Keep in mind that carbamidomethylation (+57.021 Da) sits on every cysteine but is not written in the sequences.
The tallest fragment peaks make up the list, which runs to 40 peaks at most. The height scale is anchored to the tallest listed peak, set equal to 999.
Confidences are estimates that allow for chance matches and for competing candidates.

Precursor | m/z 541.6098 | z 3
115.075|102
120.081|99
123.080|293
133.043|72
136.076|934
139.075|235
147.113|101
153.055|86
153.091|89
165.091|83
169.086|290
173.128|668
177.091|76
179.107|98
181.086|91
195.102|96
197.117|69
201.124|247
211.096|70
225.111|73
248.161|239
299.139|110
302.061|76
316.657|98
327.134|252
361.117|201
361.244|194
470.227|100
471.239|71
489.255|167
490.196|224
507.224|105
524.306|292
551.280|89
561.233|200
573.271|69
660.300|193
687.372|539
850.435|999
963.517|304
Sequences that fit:
1. TVAECVLYYYLTK 0.99
Molecular formula: C76H115N15O22S
Mass error: +0.9 ppm
Protein match: Nuclear receptor corepressor 2 (NCOR2, Q9Y618)
Residues: 462-474
Taxon: Homo sapiens
Residues whose order the peaks leave open: T1-V2, A3-C5
Interpreted peaks: 133.043 is imm. C(cam), 136.076 is imm. Y, 147.113 is y1, 173.128 is a2, 201.124 is b2, 248.161 is y2, 299.139 is int(YY-CO), 327.134 is int(YY), 361.117 is int(AEC), 361.244 is y3, 490.196 is int(YYY), 524.306 is y4, 561.233 is b5, 660.300 is b6, 687.372 is y5, 850.435 is y6, 963.517 is y7

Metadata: Organism of origin: Homo sapiens. Sample conditions: strain: U2OS; extract: His10-SUMO-2 conjugate purification (denaturing). The enzyme used for digestion was trypsin. Peptides were fragmented with HCD.